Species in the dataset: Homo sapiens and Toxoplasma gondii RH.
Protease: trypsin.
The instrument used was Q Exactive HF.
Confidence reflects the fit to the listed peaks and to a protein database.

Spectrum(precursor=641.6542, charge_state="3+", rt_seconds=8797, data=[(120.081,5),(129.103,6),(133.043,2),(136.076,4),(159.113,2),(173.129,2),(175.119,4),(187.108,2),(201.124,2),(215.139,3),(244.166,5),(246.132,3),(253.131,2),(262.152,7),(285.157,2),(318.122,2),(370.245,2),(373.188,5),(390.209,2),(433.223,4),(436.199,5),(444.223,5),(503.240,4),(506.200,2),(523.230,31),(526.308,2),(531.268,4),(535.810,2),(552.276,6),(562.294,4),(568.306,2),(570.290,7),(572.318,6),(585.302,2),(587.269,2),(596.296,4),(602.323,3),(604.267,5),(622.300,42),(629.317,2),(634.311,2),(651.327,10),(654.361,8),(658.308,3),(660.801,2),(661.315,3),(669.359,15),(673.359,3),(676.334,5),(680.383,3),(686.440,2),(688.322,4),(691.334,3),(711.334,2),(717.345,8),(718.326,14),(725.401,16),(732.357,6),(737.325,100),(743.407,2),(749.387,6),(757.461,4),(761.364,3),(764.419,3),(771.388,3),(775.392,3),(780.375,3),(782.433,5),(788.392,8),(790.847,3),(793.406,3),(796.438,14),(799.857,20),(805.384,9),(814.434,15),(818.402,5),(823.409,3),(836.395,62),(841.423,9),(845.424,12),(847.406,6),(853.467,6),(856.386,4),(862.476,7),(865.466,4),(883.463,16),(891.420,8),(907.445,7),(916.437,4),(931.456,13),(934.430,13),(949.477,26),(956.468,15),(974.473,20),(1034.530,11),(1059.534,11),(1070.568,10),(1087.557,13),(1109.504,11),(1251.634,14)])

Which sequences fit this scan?
ELKPGFAAC(cam)LVDVSTC(cam)R
Confidence: confident

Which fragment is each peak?
737.33 -> y6, 836.40 -> y7, 622.30 -> y5, 523.23 -> y4, 949.48 -> y8, 974.47 -> b9, 725.40 -> b7-H2O, 814.43 -> b8, 956.47 -> b9-H2O, 796.44 -> b8-H2O, 1087.56 -> b10, 931.46 -> y8-H2O, 1109.50 -> y9, 651.33 -> b12++, 654.36 -> b6-H2O, 444.22 -> int. PGFAA, 436.20 -> y3, 120.08 -> immonium F, 373.19 -> int. C(cam)LV, 175.12 -> y1, 215.14 -> a2, 743.41 -> b7, 585.30 -> b11-NH3++, 159.11 -> int. VS-CO, 318.12 -> y2-NH3, 506.20 -> y4-NH3, 187.11 -> int. VS, 133.04 -> immonium C(cam)

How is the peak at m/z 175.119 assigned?
m/z 175.119 is due to y1, that is, the last residue (R), charge 1+.